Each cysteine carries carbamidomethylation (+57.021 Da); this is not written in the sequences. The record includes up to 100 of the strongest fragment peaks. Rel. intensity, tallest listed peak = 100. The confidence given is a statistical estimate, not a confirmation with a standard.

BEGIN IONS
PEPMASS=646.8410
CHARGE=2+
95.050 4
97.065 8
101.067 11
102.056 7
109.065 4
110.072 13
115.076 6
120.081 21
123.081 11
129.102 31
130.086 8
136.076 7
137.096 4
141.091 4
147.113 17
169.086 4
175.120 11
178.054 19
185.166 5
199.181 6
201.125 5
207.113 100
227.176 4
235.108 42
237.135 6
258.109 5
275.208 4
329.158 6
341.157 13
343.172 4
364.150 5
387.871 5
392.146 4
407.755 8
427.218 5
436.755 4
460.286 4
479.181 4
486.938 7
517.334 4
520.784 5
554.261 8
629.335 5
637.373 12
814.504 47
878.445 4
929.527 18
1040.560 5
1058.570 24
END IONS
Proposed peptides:
1. SFEDPTVELKK: secure
Elemental formula: C58H93N13O20
Precursor error: +1.1 ppm
Matched intensity: 64%
Bonds covered: 6 of 10
Protein match: Vitellogenin-A1 (LOC108714181, A0A1L8GLM1)
Position in protein: 1638-1648
Measured neutral mass: 1291.667 Da
Peaks accounted for: 147.113 [y1 +K], 275.208 [y2 +K], 517.334 [y4 +EL], 814.504 [y7 +PTV], 407.755 [y7 2+], 929.527 [y8 +D], 1058.570 [y9 +E], 235.108 [b2 +SF], 364.150 [b3 +E], 479.181 [b4 +D], 129.102 [y1-H2O], 130.086 [y1-NH3], 1040.560 [y9-H2O], 520.784 [y9-H2O 2+], 207.113 [a2], 201.125 [TV internal], 392.146 [FED internal], 427.218 [PTVE internal], 102.056 [Imm-E], 120.081 [Imm-F]

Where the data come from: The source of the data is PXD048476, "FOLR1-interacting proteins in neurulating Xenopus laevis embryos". The biological source of the sample is Xenopus laevis. Enzyme used for proteolysis: trypsin. Which instrument? Q Exactive.